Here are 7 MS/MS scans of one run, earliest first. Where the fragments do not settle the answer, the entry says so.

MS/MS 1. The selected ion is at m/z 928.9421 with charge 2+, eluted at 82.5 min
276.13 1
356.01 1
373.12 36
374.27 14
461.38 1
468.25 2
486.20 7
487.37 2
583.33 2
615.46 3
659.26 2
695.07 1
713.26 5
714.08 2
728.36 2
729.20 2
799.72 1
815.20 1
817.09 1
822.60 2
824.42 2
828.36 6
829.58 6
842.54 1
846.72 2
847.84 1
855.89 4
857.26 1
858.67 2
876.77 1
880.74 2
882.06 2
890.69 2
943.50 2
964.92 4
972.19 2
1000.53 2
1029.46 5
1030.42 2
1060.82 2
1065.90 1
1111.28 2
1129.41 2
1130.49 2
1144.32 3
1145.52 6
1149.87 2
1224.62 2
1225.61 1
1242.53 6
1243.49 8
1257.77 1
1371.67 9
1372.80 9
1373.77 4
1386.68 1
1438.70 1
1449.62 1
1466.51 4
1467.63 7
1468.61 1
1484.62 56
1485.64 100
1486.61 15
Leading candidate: DVQKEIDN(+0.98)GEIEIPQE
Probability: 98%
Calculated mass: 1855.8687 Da
Precursor error: +0.5 ppm
Share of listed intensity explained: 42%
What each peak is:
276.13 1 ?
356.01 1 ?
373.12 36 y3
374.27 14 ?
461.38 1 ?
468.25 2 ?
486.20 7 y4
487.37 2 y4 isotope
583.33 2 ?
615.46 3 ?
659.26 2 ?
695.07 1 ?
713.26 5 b6
714.08 2 b6 isotope
728.36 2 y6
729.20 2 ?
799.72 1 ?
815.20 1 ?
817.09 1 ?
822.60 2 ?
824.42 2 ?
828.36 6 b7
829.58 6 ?
842.54 1 ?
846.72 2 ?
847.84 1 ?
855.89 4 ?
857.26 1 ?
858.67 2 ?
876.77 1 ?
880.74 2 ?
882.06 2 ?
890.69 2 ?
943.50 2 b8
964.92 4 ?
972.19 2 ?
1000.53 2 ?
1029.46 5 y9
1030.42 2 y9 isotope
1060.82 2 ?
1065.90 1 ?
1111.28 2 ?
1129.41 2 b10
1130.49 2 b10 isotope
1144.32 3 y10
1145.52 6 ?
1149.87 2 ?
1224.62 2 b11-H2O
1225.61 1 b11-H2O isotope
1242.53 6 b11
1243.49 8 ?
1257.77 1 ?
1371.67 9 b12
1372.80 9 ?
1373.77 4 ?
1386.68 1 ?
1438.70 1 ?
1449.62 1 ?
1466.51 4 b13-H2O
1467.63 7 b13-NH3
1468.61 1 b13-NH3 isotope
1484.62 56 b13
1485.64 100 ?
1486.61 15 ?

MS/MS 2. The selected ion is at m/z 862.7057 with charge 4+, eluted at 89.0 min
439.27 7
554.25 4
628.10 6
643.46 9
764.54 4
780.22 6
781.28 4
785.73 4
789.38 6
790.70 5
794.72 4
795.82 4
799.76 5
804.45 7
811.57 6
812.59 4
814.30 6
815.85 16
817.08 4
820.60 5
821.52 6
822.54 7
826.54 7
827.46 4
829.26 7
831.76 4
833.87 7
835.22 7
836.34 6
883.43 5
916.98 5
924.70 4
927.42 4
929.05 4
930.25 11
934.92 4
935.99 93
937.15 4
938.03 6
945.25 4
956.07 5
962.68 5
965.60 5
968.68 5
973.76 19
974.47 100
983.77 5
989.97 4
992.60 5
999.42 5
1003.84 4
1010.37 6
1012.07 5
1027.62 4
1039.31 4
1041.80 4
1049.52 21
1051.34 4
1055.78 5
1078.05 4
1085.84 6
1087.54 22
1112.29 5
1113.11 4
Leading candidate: DKFEGFDPKKIHTINPELLKENPIDPQNVA with an M+1 precursor
Probability: 75%
What each peak is:
439.27 7 ?
554.25 4 ?
628.10 6 ?
643.46 9 y6
764.54 4 ?
780.22 6 ?
781.28 4 ?
785.73 4 ?
789.38 6 ?
790.70 5 ?
794.72 4 ?
795.82 4 ?
799.76 5 ?
804.45 7 ?
811.57 6 ?
812.59 4 ?
814.30 6 ?
815.85 16 ?
817.08 4 ?
820.60 5 ?
821.52 6 ?
822.54 7 ?
826.54 7 ?
827.46 4 ?
829.26 7 ?
831.76 4 ?
833.87 7 ?
835.22 7 ?
836.34 6 ?
883.43 5 ?
916.98 5 ?
924.70 4 ?
927.42 4 ?
929.05 4 ?
930.25 11 ?
934.92 4 ?
935.99 93 b24³⁺
937.15 4 ?
938.03 6 ?
945.25 4 ?
956.07 5 ?
962.68 5 ?
965.60 5 ?
968.68 5 ?
973.76 19 b25³⁺
974.47 100 ?
983.77 5 ?
989.97 4 ?
992.60 5 ?
999.42 5 ?
1003.84 4 ?
1010.37 6 ?
1012.07 5 ?
1027.62 4 ?
1039.31 4 ?
1041.80 4 ?
1049.52 21 ?
1051.34 4 ?
1055.78 5 ?
1078.05 4 ?
1085.84 6 ?
1087.54 22 ?
1112.29 5 ?
1113.11 4 ?

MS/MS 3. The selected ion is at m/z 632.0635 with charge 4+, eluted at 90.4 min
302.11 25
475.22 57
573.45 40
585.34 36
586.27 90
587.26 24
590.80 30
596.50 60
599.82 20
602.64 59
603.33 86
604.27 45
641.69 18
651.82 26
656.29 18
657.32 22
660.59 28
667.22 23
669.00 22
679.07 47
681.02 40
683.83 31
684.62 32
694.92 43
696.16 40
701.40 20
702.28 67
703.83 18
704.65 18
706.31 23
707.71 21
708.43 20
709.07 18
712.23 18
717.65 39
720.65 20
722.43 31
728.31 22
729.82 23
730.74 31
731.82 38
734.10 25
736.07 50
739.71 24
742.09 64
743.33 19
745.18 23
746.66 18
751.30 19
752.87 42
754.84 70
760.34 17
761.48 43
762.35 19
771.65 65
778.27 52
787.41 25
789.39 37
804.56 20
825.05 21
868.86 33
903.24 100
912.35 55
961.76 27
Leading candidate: DWTPFNGKKLYGSIQSVQFDGH with an M+1 precursor
Probability: 95%
Calculated mass: 2523.2183 Da
Share of listed intensity explained: 27%
What each peak is:
302.11 25 b2
475.22 57 y4
573.45 40 ?
585.34 36 ?
586.27 90 ?
587.26 24 ?
590.80 30 ?
596.50 60 ?
599.82 20 ?
602.64 59 ?
603.33 86 y5
604.27 45 y5 isotope
641.69 18 b17³⁺
651.82 26 ?
656.29 18 ?
657.32 22 ?
660.59 28 ?
667.22 23 ?
669.00 22 ?
679.07 47 ?
681.02 40 ?
683.83 31 ?
684.62 32 ?
694.92 43 ?
696.16 40 ?
701.40 20 ?
702.28 67 y6
703.83 18 ?
704.65 18 b12²⁺
706.31 23 ?
707.71 21 ?
708.43 20 ?
709.07 18 ?
712.23 18 ?
717.65 39 ?
720.65 20 ?
722.43 31 ?
728.31 22 ?
729.82 23 ?
730.74 31 ?
731.82 38 ?
734.10 25 ?
736.07 50 ?
739.71 24 ?
742.09 64 ?
743.33 19 ?
745.18 23 ?
746.66 18 ?
751.30 19 ?
752.87 42 ?
754.84 70 ?
760.34 17 ?
761.48 43 b6
762.35 19 b6 isotope
771.65 65 b20³⁺
778.27 52 ?
787.41 25 ?
789.39 37 y7
804.56 20 b14²⁺
825.05 21 ?
868.86 33 b15²⁺
903.24 100 ?
912.35 55 b16²⁺
961.76 27 b17²⁺

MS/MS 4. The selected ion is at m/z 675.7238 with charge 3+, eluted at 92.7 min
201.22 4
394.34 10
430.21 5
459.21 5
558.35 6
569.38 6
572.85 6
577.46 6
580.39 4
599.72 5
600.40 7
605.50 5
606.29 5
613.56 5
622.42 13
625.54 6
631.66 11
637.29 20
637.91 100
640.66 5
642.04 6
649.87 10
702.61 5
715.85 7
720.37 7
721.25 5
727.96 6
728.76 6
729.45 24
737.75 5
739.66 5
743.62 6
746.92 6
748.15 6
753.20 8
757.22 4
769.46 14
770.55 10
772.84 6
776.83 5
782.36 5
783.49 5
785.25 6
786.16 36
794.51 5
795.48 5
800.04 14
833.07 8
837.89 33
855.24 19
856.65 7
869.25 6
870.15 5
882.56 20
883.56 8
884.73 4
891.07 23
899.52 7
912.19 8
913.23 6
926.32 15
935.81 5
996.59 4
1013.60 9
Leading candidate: DIARILTVINESNRLAAR
Probability: 99%
Calculated mass: 2024.1491 Da
Precursor error: +0.2 ppm
Share of listed intensity explained: 14%
What each peak is:
201.22 4 a2
394.34 10 y7²⁺
430.21 5 y4
459.21 5 ?
558.35 6 ?
569.38 6 ?
572.85 6 ?
577.46 6 ?
580.39 4 ?
599.72 5 ?
600.40 7 ?
605.50 5 ?
606.29 5 ?
613.56 5 ?
622.42 13 ?
625.54 6 ?
631.66 11 ?
637.29 20 ?
637.91 100 ?
640.66 5 ?
642.04 6 ?
649.87 10 ?
702.61 5 ?
715.85 7 ?
720.37 7 ?
721.25 5 ?
727.96 6 ?
728.76 6 ?
729.45 24 ?
737.75 5 ?
739.66 5 ?
743.62 6 ?
746.92 6 ?
748.15 6 ?
753.20 8 ?
757.22 4 ?
769.46 14 y7-H2O
770.55 10 ?
772.84 6 ?
776.83 5 ?
782.36 5 ?
783.49 5 b7
785.25 6 ?
786.16 36 ?
794.51 5 ?
795.48 5 ?
800.04 14 ?
833.07 8 ?
837.89 33 ?
855.24 19 ?
856.65 7 ?
869.25 6 ?
870.15 5 ?
882.56 20 b8
883.56 8 b8 isotope
884.73 4 ?
891.07 23 ?
899.52 7 ?
912.19 8 ?
913.23 6 ?
926.32 15 b17²⁺
935.81 5 ?
996.59 4 ?
1013.60 9 y9-NH3

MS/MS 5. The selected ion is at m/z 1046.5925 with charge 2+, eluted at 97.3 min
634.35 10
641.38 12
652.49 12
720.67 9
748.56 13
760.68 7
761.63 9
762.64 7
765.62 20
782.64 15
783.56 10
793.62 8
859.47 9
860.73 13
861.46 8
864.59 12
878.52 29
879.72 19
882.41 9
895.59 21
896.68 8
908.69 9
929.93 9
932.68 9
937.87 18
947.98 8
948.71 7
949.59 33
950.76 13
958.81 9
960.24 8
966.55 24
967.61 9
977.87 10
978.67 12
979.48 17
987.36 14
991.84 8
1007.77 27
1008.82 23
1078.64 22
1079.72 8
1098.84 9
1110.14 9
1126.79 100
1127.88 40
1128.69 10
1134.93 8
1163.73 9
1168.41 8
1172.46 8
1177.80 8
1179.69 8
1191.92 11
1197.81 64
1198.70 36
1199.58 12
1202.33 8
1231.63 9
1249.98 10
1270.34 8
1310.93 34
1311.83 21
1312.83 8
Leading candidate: AVGNVNNIIAPAVVKANLDVT
Probability: 99%
Calculated mass: 2091.1688 Da
Precursor error: +0.8 ppm
Share of listed intensity explained: 50%
What each peak is:
634.35 10 ?
641.38 12 a7
652.49 12 b7-NH3
720.67 9 ?
748.56 13 ?
760.68 7 ?
761.63 9 ?
762.64 7 ?
765.62 20 ?
782.64 15 b8
783.56 10 ?
793.62 8 ?
859.47 9 y8
860.73 13 ?
861.46 8 ?
864.59 12 ?
878.52 29 b9-NH3
879.72 19 b9-NH3 isotope
882.41 9 ?
895.59 21 b9
896.68 8 b9 isotope
908.69 9 ?
929.93 9 ?
932.68 9 ?
937.87 18 ?
947.98 8 ?
948.71 7 b10-H2O
949.59 33 b10-NH3
950.76 13 b10-NH3 isotope
958.81 9 y9
960.24 8 ?
966.55 24 ?
967.61 9 ?
977.87 10 ?
978.67 12 ?
979.48 17 ?
987.36 14 ?
991.84 8 ?
1007.77 27 ?
1008.82 23 ?
1078.64 22 ?
1079.72 8 ?
1098.84 9 ?
1110.14 9 ?
1126.79 100 y11
1127.88 40 y11 isotope
1128.69 10 ?
1134.93 8 b12
1163.73 9 ?
1168.41 8 ?
1172.46 8 ?
1177.80 8 ?
1179.69 8 y12-H2O
1191.92 11 ?
1197.81 64 y12
1198.70 36 y12 isotope
1199.58 12 ?
1202.33 8 ?
1231.63 9 ?
1249.98 10 ?
1270.34 8 ?
1310.93 34 y13
1311.83 21 y13 isotope
1312.83 8 ?

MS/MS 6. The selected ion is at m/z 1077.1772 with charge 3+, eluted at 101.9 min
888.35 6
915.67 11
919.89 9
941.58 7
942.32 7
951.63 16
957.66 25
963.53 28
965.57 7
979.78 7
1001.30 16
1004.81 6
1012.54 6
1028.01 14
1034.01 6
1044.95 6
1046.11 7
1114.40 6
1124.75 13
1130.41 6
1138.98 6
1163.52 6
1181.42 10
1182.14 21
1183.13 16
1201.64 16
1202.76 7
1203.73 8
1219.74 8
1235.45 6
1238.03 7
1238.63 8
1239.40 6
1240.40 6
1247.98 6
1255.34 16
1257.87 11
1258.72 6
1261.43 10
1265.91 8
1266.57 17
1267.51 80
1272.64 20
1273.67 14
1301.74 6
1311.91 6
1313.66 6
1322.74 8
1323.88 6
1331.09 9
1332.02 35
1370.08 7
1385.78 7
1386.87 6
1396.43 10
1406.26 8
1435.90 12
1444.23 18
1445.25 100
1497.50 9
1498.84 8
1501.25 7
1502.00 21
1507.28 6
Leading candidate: EVNPEEGLNC(+57.02)GGAYLKLLAEPTHGEMSNSI
Probability: 90%
Calculated mass: 3228.5067 Da
Precursor error: +0.9 ppm
Share of listed intensity explained: 20%
What each peak is:
888.35 6 ?
915.67 11 ?
919.89 9 ?
941.58 7 ?
942.32 7 ?
951.63 16 ?
957.66 25 ?
963.53 28 ?
965.57 7 ?
979.78 7 ?
1001.30 16 y28³⁺
1004.81 6 ?
1012.54 6 ?
1028.01 14 ?
1034.01 6 ?
1044.95 6 ?
1046.11 7 ?
1114.40 6 ?
1124.75 13 y21²⁺
1130.41 6 ?
1138.98 6 ?
1163.52 6 ?
1181.42 10 b11-H2O or y22²⁺
1182.14 21 ?
1183.13 16 ?
1201.64 16 y11
1202.76 7 y11 isotope
1203.73 8 ?
1219.74 8 ?
1235.45 6 ?
1238.03 7 ?
1238.63 8 ?
1239.40 6 ?
1240.40 6 ?
1247.98 6 ?
1255.34 16 ?
1257.87 11 ?
1258.72 6 ?
1261.43 10 ?
1265.91 8 ?
1266.57 17 y24²⁺ or b24-H2O²⁺
1267.51 80 ?
1272.64 20 y12
1273.67 14 y12 isotope
1301.74 6 ?
1311.91 6 ?
1313.66 6 ?
1322.74 8 ?
1323.88 6 ?
1331.09 9 y25²⁺ or b25-H2O²⁺
1332.02 35 ?
1370.08 7 ?
1385.78 7 y13
1386.87 6 y13 isotope
1396.43 10 ?
1406.26 8 ?
1435.90 12 ?
1444.23 18 y27²⁺
1445.25 100 ?
1497.50 9 ?
1498.84 8 y14
1501.25 7 y28²⁺
1502.00 21 ?
1507.28 6 ?

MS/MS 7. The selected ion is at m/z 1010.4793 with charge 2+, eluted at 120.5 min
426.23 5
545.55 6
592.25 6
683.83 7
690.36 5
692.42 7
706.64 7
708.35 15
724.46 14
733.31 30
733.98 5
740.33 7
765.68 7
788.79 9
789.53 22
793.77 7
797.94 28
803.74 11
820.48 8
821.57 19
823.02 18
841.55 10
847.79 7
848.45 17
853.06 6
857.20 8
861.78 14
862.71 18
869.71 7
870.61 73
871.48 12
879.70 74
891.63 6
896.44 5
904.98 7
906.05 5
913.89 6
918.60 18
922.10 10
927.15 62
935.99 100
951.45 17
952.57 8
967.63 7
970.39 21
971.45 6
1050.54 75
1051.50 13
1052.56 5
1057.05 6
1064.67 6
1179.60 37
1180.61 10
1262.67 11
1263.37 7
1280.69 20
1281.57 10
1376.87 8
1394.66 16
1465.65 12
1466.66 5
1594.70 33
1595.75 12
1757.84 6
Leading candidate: DLNILNHMVETNAEYLM
Probability: 99%
Calculated mass: 2018.9441 Da
Precursor error: -0.1 ppm
Share of listed intensity explained: 66%
What each peak is:
426.23 5 y3
545.55 6 ?
592.25 6 ?
683.83 7 ?
690.36 5 ?
692.42 7 ?
706.64 7 ?
708.35 15 ?
724.46 14 ?
733.31 30 b13²⁺
733.98 5 ?
740.33 7 y6
765.68 7 ?
788.79 9 ?
789.53 22 ?
793.77 7 ?
797.94 28 b14²⁺
803.74 11 ?
820.48 8 b7
821.57 19 ?
823.02 18 ?
841.55 10 y7
847.79 7 ?
848.45 17 ?
853.06 6 ?
857.20 8 ?
861.78 14 ?
862.71 18 ?
869.71 7 ?
870.61 73 b15-H2O²⁺
871.48 12 ?
879.70 74 b15²⁺
891.63 6 ?
896.44 5 y15²⁺
904.98 7 ?
906.05 5 ?
913.89 6 ?
918.60 18 ?
922.10 10 ?
927.15 62 b16-H2O²⁺
935.99 100 b16²⁺
951.45 17 b8
952.57 8 b8 isotope
967.63 7 ?
970.39 21 y8
971.45 6 y8 isotope
1050.54 75 b9
1051.50 13 ?
1052.56 5 ?
1057.05 6 ?
1064.67 6 ?
1179.60 37 b10
1180.61 10 b10 isotope
1262.67 11 b11-H2O
1263.37 7 ?
1280.69 20 b11
1281.57 10 b11 isotope
1376.87 8 ?
1394.66 16 b12
1465.65 12 b13
1466.66 5 b13 isotope
1594.70 33 b14
1595.75 12 b14 isotope
1757.84 6 b15

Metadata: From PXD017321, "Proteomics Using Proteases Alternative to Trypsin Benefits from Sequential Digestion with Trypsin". The sample was obtained from Schizosaccharomyces pombe OY26. Recorded for this sample: strain: oy26; material: whole cell lysate; extract: in-gel digest with AspN. Peptides were generated by digestion with Asp-N. Spectra were acquired by CID fragmentation; the instrument was LTQ Orbitrap Elite. Fragment masses are of low resolution, good to about 0.5 m/z.